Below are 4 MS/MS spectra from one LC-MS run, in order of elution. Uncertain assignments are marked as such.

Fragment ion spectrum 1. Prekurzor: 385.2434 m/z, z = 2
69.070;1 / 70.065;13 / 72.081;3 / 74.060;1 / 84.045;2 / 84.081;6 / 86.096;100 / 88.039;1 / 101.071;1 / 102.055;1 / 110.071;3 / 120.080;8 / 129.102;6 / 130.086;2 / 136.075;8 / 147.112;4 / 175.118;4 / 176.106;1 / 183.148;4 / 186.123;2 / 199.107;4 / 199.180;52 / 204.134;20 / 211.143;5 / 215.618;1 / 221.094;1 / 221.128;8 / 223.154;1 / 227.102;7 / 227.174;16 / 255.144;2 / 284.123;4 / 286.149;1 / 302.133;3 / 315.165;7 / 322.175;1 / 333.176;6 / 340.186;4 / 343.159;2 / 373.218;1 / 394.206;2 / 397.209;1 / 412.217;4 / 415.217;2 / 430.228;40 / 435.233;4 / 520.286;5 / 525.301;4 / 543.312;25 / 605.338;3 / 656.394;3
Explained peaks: 147.11 [y1 +K]; 204.13 [y2 +G]; 333.18 [y3 +E]; 430.23 [y4 +P]; 215.62 [y4^2]; 543.31 [y5 +L]; 656.39 [y6 +I]; 227.17 [b2 +LI]; 129.10 [y1-H2O]; 130.09 [y1-NH3]; 186.12 [y2-H2O]; 315.17 [y3-H2O]; 412.22 [y4-H2O]; 525.30 [y5-H2O]; 199.18 [a2]; 183.15 [int(LP-CO)]; 199.11 [int(PE-CO)]; 211.14 [int(LP)]; 227.10 [int(PE)]; 284.12 [int(PEG)]; 322.18 [int(LPE-H2O)]; 340.19 [int(LPE)]; 397.21 [int(LPEG)]; 70.07 [imm(P)]; 84.05 [imm(E-H2O)]; 84.08 [imm(K-NH3)]; 86.10 [imm(L/I)]; 102.06 [imm(E)]
Hits:
#1 LILPEGK | strong, 95%
Precursor neutral mass: 768.472 Da | Residues the ladder does not order: none

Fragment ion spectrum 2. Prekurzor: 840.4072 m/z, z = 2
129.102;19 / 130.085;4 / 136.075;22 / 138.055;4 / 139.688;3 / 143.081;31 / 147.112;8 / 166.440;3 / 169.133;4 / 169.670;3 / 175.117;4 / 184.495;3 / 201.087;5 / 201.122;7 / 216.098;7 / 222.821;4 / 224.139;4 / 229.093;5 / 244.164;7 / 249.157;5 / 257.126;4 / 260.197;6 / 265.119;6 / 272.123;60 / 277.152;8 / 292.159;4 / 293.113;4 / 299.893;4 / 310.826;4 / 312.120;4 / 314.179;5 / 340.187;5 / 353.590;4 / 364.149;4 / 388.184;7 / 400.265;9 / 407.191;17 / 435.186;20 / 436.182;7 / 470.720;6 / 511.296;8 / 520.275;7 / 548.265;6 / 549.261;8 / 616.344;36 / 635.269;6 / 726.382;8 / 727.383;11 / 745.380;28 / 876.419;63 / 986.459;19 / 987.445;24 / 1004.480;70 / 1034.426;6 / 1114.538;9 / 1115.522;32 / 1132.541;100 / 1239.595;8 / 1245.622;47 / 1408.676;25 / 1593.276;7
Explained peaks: nothing assigned
Hits: unidentified
Precursor neutral mass: 1678.800 Da

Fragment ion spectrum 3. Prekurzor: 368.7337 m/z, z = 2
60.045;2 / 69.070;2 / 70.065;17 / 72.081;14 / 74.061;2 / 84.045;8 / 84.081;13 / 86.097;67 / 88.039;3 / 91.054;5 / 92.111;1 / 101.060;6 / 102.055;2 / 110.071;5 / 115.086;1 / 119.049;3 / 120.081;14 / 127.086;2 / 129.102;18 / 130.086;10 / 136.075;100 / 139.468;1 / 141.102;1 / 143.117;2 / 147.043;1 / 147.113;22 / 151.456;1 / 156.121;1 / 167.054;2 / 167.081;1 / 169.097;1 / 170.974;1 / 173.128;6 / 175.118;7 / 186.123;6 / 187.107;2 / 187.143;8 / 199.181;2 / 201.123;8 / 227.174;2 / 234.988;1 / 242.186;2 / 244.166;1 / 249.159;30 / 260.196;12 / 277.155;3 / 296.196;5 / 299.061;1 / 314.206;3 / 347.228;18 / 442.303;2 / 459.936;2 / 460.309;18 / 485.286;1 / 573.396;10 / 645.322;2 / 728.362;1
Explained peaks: nothing assigned
Hits: unidentified
Precursor neutral mass: 735.453 Da

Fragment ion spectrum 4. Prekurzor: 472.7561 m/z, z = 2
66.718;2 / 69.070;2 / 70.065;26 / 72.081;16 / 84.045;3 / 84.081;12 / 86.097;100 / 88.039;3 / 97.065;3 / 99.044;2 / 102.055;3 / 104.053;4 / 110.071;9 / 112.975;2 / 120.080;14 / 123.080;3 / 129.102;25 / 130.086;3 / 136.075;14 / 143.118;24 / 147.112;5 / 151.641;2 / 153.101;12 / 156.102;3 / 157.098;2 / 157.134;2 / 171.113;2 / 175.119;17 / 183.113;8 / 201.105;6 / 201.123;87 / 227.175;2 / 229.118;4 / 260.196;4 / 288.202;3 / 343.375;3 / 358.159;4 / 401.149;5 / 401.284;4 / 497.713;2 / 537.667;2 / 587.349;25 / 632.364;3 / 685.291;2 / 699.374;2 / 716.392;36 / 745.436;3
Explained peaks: 175.12 [y1 +R]; 288.20 [y2 +L]; 401.28 [y3 +L]; 587.35 [y5 +DA]; 716.39 [y6 +E]; 229.12 [b2 +DL]; 358.16 [b3 +E]; 88.04 [a1]; 201.12 [a2]; 227.18 [int(LL)]; 84.05 [imm(E-H2O)]; 86.10 [imm(L/I)]; 102.06 [imm(E)]
Hits:
#1 DLEDALLR | weak, 55%
Precursor neutral mass: 943.498 Da

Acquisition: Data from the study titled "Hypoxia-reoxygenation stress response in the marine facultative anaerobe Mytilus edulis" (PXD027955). The biological source of the sample is Mytilus edulis. Experimental condition: material: digestive gland mitochondria; extract: phosphoprotein enrichment; treatment: hypoxia-reoxygenation (10 min anoxia, 15 min reoxygenation). The peptides result from digestion with trypsin. Spectra from Q Exactive.